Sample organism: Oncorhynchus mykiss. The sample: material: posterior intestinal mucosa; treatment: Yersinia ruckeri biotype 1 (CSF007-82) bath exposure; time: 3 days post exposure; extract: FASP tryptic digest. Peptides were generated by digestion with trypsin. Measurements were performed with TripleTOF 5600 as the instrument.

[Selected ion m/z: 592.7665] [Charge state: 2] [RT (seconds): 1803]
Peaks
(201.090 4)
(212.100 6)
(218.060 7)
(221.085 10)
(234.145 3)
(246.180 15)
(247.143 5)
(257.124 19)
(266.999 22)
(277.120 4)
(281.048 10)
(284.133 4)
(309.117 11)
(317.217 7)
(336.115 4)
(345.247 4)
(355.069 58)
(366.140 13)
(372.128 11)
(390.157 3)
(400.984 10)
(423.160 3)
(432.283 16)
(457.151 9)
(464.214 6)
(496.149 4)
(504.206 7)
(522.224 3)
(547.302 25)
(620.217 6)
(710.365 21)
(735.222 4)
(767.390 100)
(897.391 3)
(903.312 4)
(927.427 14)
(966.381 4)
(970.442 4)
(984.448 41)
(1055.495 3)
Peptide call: EAGC[+57.0215]GYDSVVK
Assignment confidence: secure, 99%
Lower-ranked matches: none in contention
Molecular formula: C49H77N13O19S
Monoisotopic mass: 1183.5179 Da
Backbone bonds with an ion: 9 of 10
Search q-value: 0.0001
Neutral mass: 1183.518 Da
Assigned peaks: b2+ = 201.090, int GC[+57.0215] = 218.060, y2+ = 246.180, y3+ = 345.247, y4+ = 432.283, b5-H2O+ = 457.151, y8++ = 464.214, int C[+57.0215]GYD = 496.149, y5+ = 547.302, b6-H2O+ = 620.217, y6+ = 710.365, y7+ = 767.390, y8+ = 927.427, y9+ = 984.448, y10+ = 1055.495